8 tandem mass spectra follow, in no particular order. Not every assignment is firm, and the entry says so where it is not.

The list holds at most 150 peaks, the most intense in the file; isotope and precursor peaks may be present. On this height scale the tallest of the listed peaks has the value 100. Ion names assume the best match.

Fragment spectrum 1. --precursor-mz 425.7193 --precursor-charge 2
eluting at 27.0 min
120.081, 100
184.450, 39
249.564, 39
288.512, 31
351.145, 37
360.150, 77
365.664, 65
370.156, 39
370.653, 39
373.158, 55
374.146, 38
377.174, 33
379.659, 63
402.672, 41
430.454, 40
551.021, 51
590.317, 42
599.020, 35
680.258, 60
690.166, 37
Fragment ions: no ion series assigned
Interpretation: no reliable match

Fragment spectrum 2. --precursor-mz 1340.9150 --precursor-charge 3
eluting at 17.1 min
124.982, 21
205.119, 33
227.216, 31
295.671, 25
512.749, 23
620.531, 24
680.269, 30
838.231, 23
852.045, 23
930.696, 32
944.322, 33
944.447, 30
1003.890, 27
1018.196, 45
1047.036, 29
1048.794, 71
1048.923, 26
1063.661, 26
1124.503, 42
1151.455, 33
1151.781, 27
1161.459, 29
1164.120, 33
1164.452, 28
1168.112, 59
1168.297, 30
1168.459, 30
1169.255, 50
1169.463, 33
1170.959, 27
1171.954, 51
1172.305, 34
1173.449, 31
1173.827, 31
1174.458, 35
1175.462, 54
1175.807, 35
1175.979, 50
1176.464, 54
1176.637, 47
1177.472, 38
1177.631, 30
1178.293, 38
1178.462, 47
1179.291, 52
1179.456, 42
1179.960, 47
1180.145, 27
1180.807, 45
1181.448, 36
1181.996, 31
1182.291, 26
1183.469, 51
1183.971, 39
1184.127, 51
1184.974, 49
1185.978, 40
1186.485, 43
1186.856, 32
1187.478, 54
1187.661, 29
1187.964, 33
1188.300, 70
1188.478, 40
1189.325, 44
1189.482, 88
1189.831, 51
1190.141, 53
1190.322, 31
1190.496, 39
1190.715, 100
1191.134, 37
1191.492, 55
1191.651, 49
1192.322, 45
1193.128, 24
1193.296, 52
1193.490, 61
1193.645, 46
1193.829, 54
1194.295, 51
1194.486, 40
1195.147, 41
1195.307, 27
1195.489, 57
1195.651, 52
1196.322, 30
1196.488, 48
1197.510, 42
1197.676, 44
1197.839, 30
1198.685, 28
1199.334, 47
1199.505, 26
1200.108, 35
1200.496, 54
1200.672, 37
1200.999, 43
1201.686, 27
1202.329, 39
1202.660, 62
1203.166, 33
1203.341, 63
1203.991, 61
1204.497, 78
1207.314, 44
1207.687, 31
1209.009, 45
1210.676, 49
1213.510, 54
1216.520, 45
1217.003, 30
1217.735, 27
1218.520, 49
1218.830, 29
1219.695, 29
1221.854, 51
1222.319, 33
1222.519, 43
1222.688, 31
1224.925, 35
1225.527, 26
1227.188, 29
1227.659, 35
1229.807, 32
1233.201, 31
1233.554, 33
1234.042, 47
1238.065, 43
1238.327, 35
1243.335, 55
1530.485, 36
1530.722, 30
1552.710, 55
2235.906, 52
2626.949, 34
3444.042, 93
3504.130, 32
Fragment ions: no ion series assigned
Interpretation: unknown

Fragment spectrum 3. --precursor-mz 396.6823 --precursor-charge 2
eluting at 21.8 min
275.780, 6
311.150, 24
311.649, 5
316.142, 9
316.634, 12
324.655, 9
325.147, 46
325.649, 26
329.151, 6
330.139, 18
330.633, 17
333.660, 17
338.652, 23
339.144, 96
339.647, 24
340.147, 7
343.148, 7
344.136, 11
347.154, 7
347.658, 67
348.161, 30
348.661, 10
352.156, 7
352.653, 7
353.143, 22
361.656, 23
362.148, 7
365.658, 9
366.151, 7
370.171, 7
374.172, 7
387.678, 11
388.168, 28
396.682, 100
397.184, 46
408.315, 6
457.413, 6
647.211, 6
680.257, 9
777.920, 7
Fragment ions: no ion series assigned
Interpretation: none found

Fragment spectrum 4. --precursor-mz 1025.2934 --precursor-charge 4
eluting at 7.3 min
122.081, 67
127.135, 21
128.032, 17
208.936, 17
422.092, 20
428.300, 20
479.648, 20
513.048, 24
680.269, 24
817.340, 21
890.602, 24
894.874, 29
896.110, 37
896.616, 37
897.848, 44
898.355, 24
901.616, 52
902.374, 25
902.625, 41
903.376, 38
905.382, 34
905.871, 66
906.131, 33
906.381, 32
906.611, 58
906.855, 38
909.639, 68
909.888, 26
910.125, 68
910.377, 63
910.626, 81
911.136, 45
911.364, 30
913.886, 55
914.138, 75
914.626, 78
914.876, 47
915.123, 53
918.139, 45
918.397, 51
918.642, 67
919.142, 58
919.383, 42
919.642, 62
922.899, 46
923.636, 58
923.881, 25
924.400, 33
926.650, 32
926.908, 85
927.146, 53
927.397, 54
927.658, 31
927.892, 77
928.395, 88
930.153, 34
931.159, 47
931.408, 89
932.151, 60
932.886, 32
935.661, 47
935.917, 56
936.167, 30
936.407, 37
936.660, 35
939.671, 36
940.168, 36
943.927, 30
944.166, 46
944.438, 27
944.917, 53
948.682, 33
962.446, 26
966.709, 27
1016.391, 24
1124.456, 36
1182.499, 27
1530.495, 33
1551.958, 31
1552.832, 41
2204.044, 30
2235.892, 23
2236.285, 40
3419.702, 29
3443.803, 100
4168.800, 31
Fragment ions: no ion series assigned
Interpretation: unassigned

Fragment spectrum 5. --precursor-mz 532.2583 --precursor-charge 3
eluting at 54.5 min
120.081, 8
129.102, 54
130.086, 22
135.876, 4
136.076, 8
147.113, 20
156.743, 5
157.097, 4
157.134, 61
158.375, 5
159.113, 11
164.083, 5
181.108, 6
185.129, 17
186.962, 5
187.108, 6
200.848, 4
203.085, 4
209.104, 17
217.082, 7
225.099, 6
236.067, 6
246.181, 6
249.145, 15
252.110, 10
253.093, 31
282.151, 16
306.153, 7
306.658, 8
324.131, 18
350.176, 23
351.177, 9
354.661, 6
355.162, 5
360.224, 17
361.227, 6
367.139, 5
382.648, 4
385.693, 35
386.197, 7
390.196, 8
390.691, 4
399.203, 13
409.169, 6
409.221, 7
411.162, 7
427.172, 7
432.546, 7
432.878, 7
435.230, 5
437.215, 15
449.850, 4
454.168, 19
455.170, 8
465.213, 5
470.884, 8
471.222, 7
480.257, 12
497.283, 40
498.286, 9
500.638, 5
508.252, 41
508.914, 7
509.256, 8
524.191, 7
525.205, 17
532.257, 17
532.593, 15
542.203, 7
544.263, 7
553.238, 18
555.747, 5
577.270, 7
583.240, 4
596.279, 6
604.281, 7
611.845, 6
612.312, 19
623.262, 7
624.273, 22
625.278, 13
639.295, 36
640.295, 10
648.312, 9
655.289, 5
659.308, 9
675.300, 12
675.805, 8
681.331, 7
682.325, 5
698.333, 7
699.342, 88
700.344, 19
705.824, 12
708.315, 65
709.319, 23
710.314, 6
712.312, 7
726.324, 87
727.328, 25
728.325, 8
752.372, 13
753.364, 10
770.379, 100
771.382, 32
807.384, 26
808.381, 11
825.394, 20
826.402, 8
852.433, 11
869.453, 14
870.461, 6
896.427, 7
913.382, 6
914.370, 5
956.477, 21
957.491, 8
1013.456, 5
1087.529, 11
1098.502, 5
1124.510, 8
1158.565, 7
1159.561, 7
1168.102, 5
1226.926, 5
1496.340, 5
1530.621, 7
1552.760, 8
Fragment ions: y1 at 147.11, y2 at 246.18, y3 at 360.22, y4 at 497.28, y4^2 at 249.15, y5 at 612.31, y5^2 at 306.66, y6 at 699.34, y6^2 at 350.18, y7 at 770.38, y7^2 at 385.69, y8 at 869.45, y8^2 at 435.23, y9 at 956.48, y10 at 1087.53, y10^2 at 544.26, y11 at 1158.57, y12^2 at 648.31, y12^3 at 432.55, y13^2 at 705.82, y13^3 at 470.88, b2 at 185.13, b4 at 437.22, b5 at 508.25, b6 at 639.30, b7 at 726.32, b8 at 825.39, b9 at 896.43, b13^2 at 675.30, y1-H2O at 129.10, y1-NH3 at 130.09, y4-NH3 at 480.26, y6-H2O at 681.33, y7-H2O at 752.37, b7-H2O at 708.32, b7-H2O^2 at 354.66, b8-H2O at 807.38, a2 at 157.13, a4 at 409.22, a7 at 698.33, p^3 at 532.26, internal-SV-CO at 159.11, internal-HA-CO at 181.11, internal-SV at 187.11, internal-AM at 203.09, internal-HA at 209.10, internal-DH-CO at 225.10, internal-HN at 252.11, internal-DH at 253.09, internal-DHA at 324.13, internal-HNV at 351.18, internal-DHN at 367.14, internal-ASDH at 411.16, internal-SDHN at 454.17, internal-DHAM at 455.17, b7-H2O^2 iso1 at 355.16, y3 iso1 at 361.23, y7^2 iso1 at 386.20, y12^3 iso1 at 432.88, y13^3 iso1 at 471.22, y4 iso1 at 498.29, b5 iso1 at 509.26, p^3 iso1 at 532.59, b6 iso1 at 640.30, b13^2 iso1 at 675.81, y6 iso1 at 700.34, b7-H2O iso1 at 709.32, b7 iso1 at 727.33, b7 iso2 at 728.33, y7 iso1 at 771.38, b8-H2O iso1 at 808.38, b8 iso1 at 826.40, y8 iso1 at 870.46, y11 iso1 at 1159.56
Interpretation: ALDHAMSVASDHNVK, very high, 99%
Molecular formula: C66H107N21O23S; Monoisotopic mass: 1593.7569 Da; Precursor error: -2.4 ppm

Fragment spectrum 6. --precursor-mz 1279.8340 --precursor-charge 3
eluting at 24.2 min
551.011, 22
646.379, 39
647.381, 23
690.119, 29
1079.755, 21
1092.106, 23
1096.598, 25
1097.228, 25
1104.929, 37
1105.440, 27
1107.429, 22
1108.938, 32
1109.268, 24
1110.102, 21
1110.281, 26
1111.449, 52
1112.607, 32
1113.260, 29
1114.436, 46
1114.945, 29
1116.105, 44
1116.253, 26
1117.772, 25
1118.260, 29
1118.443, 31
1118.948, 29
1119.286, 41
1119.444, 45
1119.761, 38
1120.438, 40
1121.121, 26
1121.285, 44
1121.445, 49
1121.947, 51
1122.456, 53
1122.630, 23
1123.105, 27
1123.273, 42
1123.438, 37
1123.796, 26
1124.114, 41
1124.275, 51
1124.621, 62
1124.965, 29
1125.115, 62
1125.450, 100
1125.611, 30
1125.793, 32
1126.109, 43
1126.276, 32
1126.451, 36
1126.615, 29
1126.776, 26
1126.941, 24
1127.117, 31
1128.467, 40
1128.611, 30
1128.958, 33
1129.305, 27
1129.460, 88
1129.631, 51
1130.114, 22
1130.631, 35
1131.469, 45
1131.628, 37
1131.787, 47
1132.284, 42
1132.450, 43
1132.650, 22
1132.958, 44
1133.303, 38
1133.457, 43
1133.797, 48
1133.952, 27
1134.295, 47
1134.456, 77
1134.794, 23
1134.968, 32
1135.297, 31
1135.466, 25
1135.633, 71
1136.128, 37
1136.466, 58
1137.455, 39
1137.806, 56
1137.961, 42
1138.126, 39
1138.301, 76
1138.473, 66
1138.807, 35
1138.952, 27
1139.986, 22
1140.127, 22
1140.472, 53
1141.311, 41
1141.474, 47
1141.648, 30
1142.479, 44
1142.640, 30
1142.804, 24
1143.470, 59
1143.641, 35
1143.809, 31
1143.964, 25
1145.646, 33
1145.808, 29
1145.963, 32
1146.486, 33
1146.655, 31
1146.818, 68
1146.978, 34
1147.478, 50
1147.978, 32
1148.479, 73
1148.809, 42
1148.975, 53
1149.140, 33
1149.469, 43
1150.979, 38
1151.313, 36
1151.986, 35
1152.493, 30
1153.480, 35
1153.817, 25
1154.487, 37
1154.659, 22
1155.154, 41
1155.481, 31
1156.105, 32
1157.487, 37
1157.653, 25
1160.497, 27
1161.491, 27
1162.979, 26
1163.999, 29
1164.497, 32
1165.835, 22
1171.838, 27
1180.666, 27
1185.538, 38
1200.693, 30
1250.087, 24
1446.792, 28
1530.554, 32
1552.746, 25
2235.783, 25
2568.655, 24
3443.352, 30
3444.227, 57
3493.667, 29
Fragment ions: no ion series assigned
Interpretation: not identified

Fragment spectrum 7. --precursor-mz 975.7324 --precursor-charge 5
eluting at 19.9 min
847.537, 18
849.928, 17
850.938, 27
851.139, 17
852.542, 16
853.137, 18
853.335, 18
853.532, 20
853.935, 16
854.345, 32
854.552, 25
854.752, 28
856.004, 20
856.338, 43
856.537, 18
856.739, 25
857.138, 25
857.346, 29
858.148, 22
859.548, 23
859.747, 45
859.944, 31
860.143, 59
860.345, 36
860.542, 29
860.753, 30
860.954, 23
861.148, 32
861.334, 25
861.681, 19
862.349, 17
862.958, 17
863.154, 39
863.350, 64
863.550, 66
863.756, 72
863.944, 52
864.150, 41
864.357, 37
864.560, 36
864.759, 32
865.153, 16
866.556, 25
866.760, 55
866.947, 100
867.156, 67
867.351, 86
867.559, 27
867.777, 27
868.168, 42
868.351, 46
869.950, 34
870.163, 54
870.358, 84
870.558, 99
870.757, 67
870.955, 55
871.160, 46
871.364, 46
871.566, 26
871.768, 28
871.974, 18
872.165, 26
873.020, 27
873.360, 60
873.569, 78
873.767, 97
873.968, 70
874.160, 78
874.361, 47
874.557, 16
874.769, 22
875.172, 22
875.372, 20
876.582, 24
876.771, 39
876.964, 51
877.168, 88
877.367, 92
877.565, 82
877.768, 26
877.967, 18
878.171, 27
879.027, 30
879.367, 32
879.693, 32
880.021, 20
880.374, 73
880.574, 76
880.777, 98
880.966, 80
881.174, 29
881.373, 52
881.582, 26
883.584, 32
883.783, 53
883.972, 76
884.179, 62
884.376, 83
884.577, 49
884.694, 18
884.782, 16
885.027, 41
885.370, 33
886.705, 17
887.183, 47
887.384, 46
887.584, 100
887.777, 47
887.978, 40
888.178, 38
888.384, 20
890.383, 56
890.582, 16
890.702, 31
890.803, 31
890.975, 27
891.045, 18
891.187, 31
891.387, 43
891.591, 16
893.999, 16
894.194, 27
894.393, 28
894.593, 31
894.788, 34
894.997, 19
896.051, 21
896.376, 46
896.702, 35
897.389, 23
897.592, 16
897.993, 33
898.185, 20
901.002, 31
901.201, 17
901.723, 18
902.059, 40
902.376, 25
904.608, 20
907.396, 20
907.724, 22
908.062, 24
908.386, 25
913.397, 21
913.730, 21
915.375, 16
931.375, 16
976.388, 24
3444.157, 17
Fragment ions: no ion series assigned
Interpretation: unknown

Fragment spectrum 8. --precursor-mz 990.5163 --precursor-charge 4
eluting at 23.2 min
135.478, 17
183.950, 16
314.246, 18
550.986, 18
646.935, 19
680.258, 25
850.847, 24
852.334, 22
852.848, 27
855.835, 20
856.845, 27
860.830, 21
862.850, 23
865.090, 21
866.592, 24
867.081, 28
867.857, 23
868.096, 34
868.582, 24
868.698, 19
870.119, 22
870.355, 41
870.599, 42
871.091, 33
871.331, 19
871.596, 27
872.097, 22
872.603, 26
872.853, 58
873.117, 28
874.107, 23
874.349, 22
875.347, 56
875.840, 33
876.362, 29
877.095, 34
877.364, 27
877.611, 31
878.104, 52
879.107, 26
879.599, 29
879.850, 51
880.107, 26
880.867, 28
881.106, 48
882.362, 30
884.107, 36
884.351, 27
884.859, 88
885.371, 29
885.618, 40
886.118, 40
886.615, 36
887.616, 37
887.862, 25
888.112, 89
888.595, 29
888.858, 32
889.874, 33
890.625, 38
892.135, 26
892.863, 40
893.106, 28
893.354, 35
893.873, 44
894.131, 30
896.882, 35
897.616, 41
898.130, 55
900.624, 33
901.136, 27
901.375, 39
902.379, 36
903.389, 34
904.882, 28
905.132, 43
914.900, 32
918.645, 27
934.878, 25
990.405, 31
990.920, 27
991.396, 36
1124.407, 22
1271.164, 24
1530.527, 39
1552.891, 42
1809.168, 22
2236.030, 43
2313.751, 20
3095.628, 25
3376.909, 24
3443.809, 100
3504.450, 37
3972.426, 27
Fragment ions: no ion series assigned
Interpretation: unknown

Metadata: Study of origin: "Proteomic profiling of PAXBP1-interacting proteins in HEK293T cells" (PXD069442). Source species: Homo sapiens. The study maps the protein interaction network of the spliceosome assembly factor PAXBP1 in HEK293T cells to understand how it mediates spliceosome assembly and alternative splicing. Sample details: strain: HEK293T; material: cells; extract: in-gel tryptic digest of gel slices. enzyme=trypsin. Peptides were fragmented with HCD and the spectra were recorded on Orbitrap Fusion.